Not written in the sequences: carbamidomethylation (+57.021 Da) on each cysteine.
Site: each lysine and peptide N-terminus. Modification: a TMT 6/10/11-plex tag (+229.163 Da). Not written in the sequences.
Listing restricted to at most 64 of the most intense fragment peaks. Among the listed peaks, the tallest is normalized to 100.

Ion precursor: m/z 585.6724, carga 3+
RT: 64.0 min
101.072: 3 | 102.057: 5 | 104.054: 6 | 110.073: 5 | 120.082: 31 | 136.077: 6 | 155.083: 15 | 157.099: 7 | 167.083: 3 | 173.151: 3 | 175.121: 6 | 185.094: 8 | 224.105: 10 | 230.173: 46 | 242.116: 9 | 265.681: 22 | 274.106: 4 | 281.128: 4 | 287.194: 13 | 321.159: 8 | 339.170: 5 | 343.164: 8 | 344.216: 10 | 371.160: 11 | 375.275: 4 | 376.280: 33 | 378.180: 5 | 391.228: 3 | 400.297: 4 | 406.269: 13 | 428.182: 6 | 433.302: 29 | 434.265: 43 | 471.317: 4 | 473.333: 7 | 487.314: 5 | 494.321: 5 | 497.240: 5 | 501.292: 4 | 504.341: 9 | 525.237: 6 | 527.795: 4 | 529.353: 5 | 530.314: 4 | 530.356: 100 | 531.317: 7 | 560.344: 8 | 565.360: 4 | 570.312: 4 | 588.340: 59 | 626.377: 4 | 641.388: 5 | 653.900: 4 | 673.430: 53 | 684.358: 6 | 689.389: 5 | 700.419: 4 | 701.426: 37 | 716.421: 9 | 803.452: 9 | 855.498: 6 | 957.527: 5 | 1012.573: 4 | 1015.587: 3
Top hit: GFPGLPGPSGEPGK (0.99)
PTMs: only the fixed ones | Matched intensity: 79% | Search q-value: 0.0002 | Precursor neutral mass: 1753.995 Da
What each peak is: 376.280 is y1, 433.302 is y2, 530.356 is y3, 265.681 is y3²⁺, 716.421 is y5, 803.452 is y6, 957.527 is y8, 527.795 is y9²⁺, 287.194 is b1, 434.265 is b2, 531.317 is b3, 588.340 is b4, 701.426 is b5, 855.498 is b7, 641.388 is y4-H2O, 406.269 is a2, 560.344 is a4, 673.430 is a5, 155.083 is int. PG, 157.099 is int. PS-CO, 167.083 is int. PS-H2O, 185.094 is int. PS, 224.105 is int. GPS-H2O, 242.116 is int. GPS, 274.106 is int. SGE, 339.170 is int. PGPS, 371.160 is int. PSGE, 525.237 is int. PGPSGE, 102.057 is imm(E), 120.082 is imm(F), 230.173 is tag ion

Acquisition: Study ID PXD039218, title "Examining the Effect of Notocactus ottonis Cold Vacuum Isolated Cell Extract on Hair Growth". Digestion enzyme: trypsin. MS/MS on Q Exactive, fragmentation by HCD.